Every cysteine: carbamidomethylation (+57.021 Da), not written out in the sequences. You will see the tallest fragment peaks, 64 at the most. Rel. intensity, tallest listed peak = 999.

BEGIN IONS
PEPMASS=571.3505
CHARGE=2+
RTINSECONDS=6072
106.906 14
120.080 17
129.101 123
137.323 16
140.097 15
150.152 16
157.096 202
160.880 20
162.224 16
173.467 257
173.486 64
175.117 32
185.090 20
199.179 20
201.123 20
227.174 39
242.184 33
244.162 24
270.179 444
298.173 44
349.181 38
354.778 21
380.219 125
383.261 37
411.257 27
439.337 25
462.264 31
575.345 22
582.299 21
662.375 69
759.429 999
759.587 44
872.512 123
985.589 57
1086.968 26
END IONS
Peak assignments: 175.117 [y1 +R], 349.181 [y3 +SS], 462.264 [y4 +I], 575.345 [y5 +L], 662.375 [y6 +S], 759.429 [y7 +P], 380.219 [y7++], 872.512 [y8 +L], 985.589 [y9 +I], 157.096 [b1 +(carb)-L], 270.179 [b2 +I], 383.261 [b3 +L], 129.101 [a1], 242.184 [a2], 185.090 [int. PS], 199.179 [int. IL-CO], 201.123 [int. SL], 227.174 [int. IL], 298.173 [int. LPS], 411.257 [int. ILPS]
Top candidate: (carb)-LILPSLISSR (probable, 85%)
PTMs: carbamylation on the N-terminus; Elemental formula: C51H92N14O15; Intensity explained: 81%; Bond coverage: 8 of 9; Organism: Labeo rohita; Measured neutral mass: 1140.686 Da; Stretches of unproven order: none

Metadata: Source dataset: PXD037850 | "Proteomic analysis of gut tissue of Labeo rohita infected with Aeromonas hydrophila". Sample from Labeo rohita. SDS lysis, FASP trypsin digestion, C18 tip cleanup; 1 ug peptides on Easy-nLC 1200 with Orbitrap Fusion, 120 min gradient, DDA, label-free quantification. Sample details: material: intestine tissue; treatment: vehicle (PBS injection); time: 48 hours post infection. Digestion protease: trypsin. Instrument: Orbitrap Fusion; fragmentation: HCD.